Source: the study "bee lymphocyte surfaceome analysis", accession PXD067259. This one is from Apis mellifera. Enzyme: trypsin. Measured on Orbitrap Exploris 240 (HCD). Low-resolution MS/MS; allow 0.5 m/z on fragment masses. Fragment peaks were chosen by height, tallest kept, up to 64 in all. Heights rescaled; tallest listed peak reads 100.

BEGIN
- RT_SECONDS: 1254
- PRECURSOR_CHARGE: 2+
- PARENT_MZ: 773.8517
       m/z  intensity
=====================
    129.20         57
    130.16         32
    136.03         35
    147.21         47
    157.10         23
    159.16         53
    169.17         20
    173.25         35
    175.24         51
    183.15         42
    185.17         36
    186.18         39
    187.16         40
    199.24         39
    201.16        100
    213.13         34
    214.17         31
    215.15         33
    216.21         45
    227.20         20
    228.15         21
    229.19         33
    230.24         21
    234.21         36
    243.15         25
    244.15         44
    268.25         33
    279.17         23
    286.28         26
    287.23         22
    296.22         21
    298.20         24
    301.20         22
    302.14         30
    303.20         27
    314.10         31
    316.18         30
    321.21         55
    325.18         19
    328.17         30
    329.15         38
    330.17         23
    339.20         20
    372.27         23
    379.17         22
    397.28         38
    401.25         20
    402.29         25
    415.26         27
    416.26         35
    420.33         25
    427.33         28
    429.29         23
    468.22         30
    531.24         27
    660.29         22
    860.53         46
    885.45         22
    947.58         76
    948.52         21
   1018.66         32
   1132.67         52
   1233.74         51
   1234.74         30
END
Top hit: SGWHGDNMLEVSSK
Match probability: 99%
Modifications: none; Formula: C65H99N19O23S; Precursor error: +0.4 ppm; Explained intensity: 19%; Bond coverage: 7 of 13; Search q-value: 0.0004; Order not shown by the fragments: S1-H4, G5-N7, L9-E10
Matched peaks: 129.20 is y1-H2O; 321.21 is y3; 159.16 is immonium W; 147.21 is y1; 397.28 is y7^2; 234.21 is y2; 468.22 is b4; 531.24 is y5-H2O or y10-H2O^2; 420.33 is y4; 402.29 is y4-H2O; 885.45 is b8